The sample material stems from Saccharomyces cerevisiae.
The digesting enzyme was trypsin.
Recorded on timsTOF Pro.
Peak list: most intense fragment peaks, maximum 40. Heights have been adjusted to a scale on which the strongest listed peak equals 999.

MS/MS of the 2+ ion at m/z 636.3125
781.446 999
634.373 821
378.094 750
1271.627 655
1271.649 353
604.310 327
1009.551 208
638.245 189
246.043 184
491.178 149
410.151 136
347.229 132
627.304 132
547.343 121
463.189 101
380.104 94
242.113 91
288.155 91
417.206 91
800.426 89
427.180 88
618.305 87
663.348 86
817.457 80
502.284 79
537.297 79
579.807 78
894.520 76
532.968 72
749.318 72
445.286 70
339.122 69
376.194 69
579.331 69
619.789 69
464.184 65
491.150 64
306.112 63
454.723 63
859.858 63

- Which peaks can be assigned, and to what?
  347.229 → y3
547.343 → y5
634.373 → y6
781.446 → y7
894.520 → y8
1009.551 → y9
378.094 → b3
491.178 → b4
638.245 → b5
427.180 → b4-CH4SO
604.310 → precursor-CH4SO++
627.304 → precursor-H2O++
288.155 → internal SSI

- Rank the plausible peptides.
  DM[Oxidation]DLFSSIISK
Estimated probability: 0.99

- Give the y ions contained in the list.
  y3, y5, y6, y7, y8 and y9.

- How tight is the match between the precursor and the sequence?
  Calculated m/z: 636.3130; error: -0.8 ppm.

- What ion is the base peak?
  Peak m/z 781.446 -> y7: the last 7 residues (FSSIISK), charge 1+.